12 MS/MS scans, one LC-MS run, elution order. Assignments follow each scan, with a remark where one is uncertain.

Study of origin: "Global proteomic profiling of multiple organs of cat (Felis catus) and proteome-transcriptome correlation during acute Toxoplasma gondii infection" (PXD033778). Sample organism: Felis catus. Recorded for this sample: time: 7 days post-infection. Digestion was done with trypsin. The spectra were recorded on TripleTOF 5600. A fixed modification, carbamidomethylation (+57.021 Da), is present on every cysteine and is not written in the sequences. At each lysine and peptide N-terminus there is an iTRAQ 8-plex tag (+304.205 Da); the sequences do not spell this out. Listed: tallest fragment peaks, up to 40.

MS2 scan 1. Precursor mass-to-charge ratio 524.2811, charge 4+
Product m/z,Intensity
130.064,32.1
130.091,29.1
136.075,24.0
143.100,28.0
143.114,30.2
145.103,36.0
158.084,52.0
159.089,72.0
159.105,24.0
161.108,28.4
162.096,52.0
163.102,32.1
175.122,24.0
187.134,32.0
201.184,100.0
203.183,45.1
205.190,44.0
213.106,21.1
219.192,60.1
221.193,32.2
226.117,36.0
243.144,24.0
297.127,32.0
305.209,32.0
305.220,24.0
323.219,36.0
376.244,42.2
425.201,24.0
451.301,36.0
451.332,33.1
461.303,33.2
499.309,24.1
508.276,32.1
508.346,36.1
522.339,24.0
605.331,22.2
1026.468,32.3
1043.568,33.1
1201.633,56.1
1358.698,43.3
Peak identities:
- 159.09: imm. W
- 508.35: y2
- 605.33: b3
- 1043.57: b7
- 1358.70: b9
Possible peptides:
1) GQDGRPQWEVEGK - 90%

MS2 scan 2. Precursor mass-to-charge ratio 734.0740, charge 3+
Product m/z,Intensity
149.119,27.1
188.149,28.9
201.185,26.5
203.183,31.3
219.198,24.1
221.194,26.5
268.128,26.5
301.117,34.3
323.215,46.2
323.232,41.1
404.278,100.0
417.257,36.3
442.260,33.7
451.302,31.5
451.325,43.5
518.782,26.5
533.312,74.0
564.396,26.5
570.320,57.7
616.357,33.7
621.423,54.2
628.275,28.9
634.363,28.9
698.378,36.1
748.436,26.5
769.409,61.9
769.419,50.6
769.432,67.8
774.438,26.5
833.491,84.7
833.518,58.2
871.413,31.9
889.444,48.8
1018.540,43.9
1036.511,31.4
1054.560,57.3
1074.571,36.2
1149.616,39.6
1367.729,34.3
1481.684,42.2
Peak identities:
- 417.26: y5²⁺
- 451.33: y1
- 518.78: b7-H2O²⁺
- 564.40: y2
- 570.32: b2
- 621.42: y3
- 698.38: b3
- 769.43: b4
- 833.49: y5
- 1054.56: b7
- 1149.62: b8-H2O
- 1367.73: b10
Possible peptides:
1) HQQAPTSLAEPDGLK - 99%

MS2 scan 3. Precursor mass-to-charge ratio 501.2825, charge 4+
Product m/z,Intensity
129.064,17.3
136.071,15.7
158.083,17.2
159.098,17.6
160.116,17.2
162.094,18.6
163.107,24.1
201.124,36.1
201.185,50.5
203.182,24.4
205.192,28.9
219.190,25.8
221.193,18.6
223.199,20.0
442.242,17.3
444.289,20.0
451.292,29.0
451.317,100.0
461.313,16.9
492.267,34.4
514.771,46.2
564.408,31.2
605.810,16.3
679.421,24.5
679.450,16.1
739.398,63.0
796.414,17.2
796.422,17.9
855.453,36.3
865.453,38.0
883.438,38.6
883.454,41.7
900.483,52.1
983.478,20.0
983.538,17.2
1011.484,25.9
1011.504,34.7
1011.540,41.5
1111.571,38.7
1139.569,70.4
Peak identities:
- 451.32: y1
- 461.31: b1
- 564.41: y2
- 605.81: b8²⁺
- 679.42: y3
- 739.40: b3
- 796.42: b4
- 865.45: b5-H2O
- 883.45: b5
- 1011.50: b6
- 1111.57: a7
- 1139.57: b7
Possible peptides:
1) RYDGSQQALDLK - 99%

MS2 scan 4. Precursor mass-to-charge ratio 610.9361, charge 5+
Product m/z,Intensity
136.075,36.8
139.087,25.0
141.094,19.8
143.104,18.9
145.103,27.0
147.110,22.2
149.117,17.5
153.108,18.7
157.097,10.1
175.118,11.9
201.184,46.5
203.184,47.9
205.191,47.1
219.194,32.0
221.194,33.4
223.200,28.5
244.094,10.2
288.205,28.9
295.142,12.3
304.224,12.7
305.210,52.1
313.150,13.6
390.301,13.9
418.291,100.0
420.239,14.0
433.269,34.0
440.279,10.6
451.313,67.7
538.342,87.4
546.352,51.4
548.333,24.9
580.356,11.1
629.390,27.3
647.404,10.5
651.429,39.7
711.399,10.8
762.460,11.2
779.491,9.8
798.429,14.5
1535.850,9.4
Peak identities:
- 136.08: imm. Y
- 305.21: tag ion
- 313.15: int PTN
- 390.30: a1
- 418.29: b1
- 451.31: y1
- 538.34: y2
- 546.35: b2
- 548.33: int KD
- 629.39: b3-H2O
- 647.40: b3
- 651.43: y3
- 762.46: y4-NH3
- 779.49: y4
- 798.43: int SYKD
Possible peptides:
1) LQTASDESYKDPTNIQLSK - 90%

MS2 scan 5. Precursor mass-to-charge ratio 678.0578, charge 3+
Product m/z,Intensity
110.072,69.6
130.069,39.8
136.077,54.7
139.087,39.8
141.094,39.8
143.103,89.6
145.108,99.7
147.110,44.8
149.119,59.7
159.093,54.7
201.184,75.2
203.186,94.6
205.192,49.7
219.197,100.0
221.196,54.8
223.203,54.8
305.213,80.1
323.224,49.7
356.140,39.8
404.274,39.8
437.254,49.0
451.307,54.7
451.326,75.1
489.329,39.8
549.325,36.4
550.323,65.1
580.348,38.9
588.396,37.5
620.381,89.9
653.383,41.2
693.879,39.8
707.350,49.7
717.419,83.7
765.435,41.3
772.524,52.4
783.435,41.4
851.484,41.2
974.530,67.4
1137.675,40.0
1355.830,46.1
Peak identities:
- 110.07: imm. H
- 305.21: tag ion
- 451.33: y1
- 489.33: b2
- 588.40: b3
- 772.52: b5
- 1137.68: b8
Possible peptides:
1) ALVIAHNNIEMAK - 90%

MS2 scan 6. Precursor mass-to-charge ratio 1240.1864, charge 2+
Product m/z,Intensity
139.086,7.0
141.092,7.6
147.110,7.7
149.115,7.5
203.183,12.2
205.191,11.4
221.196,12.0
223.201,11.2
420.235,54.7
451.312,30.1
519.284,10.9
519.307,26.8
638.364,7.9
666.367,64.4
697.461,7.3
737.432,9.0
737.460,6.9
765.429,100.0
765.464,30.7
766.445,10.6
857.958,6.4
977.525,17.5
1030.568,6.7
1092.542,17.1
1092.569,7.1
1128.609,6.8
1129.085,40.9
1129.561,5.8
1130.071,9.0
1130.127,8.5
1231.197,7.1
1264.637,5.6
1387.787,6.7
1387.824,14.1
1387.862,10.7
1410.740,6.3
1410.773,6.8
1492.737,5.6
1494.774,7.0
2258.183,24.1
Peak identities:
- 420.24: b1
- 451.31: y1
- 519.31: b2
- 638.36: a3
- 666.37: b3
- 697.46: y3
- 765.43: b4
- 857.96: y9²⁺
- 977.53: b6
- 1030.57: y12²⁺
- 1092.54: b7
- 1231.20: parent-H2O²⁺
- 1387.82: y6
Possible peptides:
1) DVFVPDDKEEFVK - 99%

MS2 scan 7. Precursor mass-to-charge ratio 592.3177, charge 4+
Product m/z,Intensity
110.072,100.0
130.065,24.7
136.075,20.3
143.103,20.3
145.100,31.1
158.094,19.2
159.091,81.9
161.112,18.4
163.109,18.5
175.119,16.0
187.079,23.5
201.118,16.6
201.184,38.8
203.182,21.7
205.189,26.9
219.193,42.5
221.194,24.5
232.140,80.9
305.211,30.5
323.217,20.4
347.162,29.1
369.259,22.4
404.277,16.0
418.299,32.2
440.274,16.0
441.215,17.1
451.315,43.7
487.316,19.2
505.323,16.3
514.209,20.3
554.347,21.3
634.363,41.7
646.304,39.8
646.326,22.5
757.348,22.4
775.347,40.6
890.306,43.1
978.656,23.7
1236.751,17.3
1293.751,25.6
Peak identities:
- 158.09: y1-NH3
- 159.09: imm. W
- 175.12: y1
- 232.14: y2
- 305.21: tag ion
- 369.26: b1²⁺
- 554.35: b4²⁺
- 757.35: y7-NH3
- 978.66: b3
- 1236.75: b5
- 1293.75: b6
Possible peptides:
1) KLQEEGWLEGELNGR - 70%
2) LSCHHRPDGTVWRLATR - 5%
The evidence is split between these peptides.

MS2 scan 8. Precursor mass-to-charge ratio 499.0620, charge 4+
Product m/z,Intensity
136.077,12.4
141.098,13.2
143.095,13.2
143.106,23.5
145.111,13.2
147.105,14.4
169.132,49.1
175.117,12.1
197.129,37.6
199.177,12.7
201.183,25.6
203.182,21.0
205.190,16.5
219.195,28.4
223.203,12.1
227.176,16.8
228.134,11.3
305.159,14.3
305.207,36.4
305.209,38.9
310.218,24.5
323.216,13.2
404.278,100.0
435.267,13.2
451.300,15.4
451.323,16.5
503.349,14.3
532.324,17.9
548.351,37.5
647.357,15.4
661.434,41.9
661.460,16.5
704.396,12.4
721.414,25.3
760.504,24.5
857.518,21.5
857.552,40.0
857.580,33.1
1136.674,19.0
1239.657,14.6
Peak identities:
- 175.12: y1
- 305.16: y2-NH3
- 305.21: tag ion
- 404.28: b1
- 435.27: y3
- 548.35: y4
- 647.36: b3
- 661.43: y5
- 760.50: y6
- 857.55: y7
- 1136.67: b5
Possible peptides:
1) VQDGKPVILLFR - 99%

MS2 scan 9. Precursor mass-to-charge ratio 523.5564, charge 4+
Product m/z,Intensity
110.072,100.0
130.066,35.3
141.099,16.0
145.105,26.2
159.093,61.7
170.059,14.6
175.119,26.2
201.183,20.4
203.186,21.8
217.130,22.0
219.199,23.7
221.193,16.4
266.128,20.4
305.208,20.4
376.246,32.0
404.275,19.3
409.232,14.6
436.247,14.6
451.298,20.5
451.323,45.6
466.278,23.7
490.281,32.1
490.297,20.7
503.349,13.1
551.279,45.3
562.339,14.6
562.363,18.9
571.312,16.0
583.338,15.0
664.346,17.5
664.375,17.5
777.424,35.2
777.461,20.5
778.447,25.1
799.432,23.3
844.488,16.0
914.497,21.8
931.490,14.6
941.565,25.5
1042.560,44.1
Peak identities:
- 110.07: imm. H
- 451.32: y1
- 777.46: b11²⁺
- 799.43: b4
Possible peptides:
1) HDLELVLSTLQSK - 50%
2) MDILHQVAIWQK as its M+1 isotope - 20%
The evidence is split between these peptides.

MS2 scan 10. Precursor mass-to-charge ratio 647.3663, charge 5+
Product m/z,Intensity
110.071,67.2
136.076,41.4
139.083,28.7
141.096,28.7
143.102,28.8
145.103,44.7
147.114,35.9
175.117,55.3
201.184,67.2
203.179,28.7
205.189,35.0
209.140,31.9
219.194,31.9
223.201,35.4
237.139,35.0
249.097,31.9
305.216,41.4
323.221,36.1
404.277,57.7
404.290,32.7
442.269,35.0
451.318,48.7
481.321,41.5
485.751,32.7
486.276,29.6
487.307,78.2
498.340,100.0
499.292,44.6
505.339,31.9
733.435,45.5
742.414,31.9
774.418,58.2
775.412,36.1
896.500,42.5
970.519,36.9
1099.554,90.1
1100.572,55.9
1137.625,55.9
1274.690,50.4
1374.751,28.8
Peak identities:
- 110.07: imm. H
- 136.08: imm. Y
- 175.12: y1
- 404.28: b1
- 481.32: y4-NH3
- 487.31: b2-H2O
- 498.34: y4
- 733.44: b4
- 896.50: b5
- 1137.63: b7
- 1274.69: b8
Possible peptides:
1) VTVEYLQHVVEQNSGKDTVPILR - 90%

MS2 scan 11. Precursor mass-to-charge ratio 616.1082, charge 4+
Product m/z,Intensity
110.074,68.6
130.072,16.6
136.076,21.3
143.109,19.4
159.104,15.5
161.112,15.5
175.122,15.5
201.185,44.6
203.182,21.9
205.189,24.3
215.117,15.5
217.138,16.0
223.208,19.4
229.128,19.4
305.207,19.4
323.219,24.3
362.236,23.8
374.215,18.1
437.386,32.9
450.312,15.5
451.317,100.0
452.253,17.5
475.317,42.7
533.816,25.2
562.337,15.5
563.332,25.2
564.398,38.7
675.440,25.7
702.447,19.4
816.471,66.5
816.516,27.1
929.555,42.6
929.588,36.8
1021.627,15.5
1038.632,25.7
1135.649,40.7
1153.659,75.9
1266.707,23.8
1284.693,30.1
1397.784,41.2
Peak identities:
- 110.07: imm. H
- 362.24: b1
- 451.32: y1
- 475.32: b2
- 533.82: b7²⁺
- 564.40: y2
- 675.44: y3-NH3
- 702.45: b4
- 929.59: b6
- 1135.65: b8-H2O
- 1153.66: b8
- 1266.71: b9-H2O
- 1284.69: b9
- 1397.78: b10
Possible peptides:
1) GIVQNLHSMLPFQQLK - 99%

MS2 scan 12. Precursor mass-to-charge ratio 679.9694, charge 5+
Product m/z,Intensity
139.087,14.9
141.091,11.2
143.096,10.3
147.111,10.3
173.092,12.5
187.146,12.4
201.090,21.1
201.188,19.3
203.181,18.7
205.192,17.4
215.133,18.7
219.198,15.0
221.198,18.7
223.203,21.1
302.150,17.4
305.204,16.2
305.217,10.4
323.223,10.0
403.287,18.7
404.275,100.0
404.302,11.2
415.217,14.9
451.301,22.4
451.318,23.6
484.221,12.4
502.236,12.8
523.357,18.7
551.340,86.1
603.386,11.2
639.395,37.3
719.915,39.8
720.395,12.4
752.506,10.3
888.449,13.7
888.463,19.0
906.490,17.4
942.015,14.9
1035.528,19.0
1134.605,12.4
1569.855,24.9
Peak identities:
- 404.28: b1
- 415.22: int TLAE
- 451.32: y1
- 523.36: a2
- 551.34: b2
- 639.40: y3
- 719.92: b7²⁺
- 906.49: b10²⁺
- 942.02: b11²⁺
- 1569.86: b8
Possible peptides:
1) VFPNKEDMLEAAFTLAEEISTK - 90%